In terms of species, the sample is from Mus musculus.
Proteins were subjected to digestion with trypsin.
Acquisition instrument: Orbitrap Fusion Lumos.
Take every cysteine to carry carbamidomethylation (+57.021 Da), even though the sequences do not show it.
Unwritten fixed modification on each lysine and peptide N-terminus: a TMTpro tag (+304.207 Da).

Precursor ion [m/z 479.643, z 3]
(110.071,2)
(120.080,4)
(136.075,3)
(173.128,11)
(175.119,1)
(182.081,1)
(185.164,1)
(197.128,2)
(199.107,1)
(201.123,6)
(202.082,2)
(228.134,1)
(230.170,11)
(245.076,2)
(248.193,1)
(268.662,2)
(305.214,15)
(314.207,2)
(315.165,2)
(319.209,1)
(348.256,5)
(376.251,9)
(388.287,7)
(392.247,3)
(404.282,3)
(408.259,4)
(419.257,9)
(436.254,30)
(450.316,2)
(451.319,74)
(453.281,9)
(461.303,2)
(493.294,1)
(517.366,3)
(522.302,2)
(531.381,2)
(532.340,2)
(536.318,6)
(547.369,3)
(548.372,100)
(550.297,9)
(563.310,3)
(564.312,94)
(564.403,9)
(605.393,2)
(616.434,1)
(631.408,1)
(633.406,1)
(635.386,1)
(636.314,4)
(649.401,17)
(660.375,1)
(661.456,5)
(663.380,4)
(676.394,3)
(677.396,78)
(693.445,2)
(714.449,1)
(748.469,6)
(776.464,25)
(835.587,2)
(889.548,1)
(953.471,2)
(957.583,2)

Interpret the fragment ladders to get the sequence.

The precursor at m/z 479.643 with charge 3+ has a neutral mass of 1435.907 Da.

From the C-terminus, the y series, with water plus one proton (19.018) as its origin:
y1 451.319: +432.301 = K(+304.21)
y2 548.372: +97.053 = P
y3 661.456: +113.084 = L/I
Delta (MH+ - last y): 775.46 = an unread stretch

Take a proton (1.007) as the start and read the b series from the N-terminus:
b1 436.254: +435.247 = M with the terminal +304.21
b2 564.312: +128.058 = Q
b3 677.396: +113.084 = L/I
b4 776.464: +99.068 = V
b5 889.548: +113.084 = L/I
Final b -> MH+ less water: 529.36 = possibly K(+304.21) + P (order not shown)

Assigned peptide MQLVLPK, theoretical mass 1435.908 Da. Note that the steps do not separate L from I.

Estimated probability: 99%
Peaks accounted for: y2 548.372; b2 564.312; b3 677.396; y1 451.319; b1 436.254; b4 776.464; a3 649.401; whole tag 305.214; a2 536.318; a4 748.469; y3 661.456; a1 408.259; b3-17 660.375; b5 889.548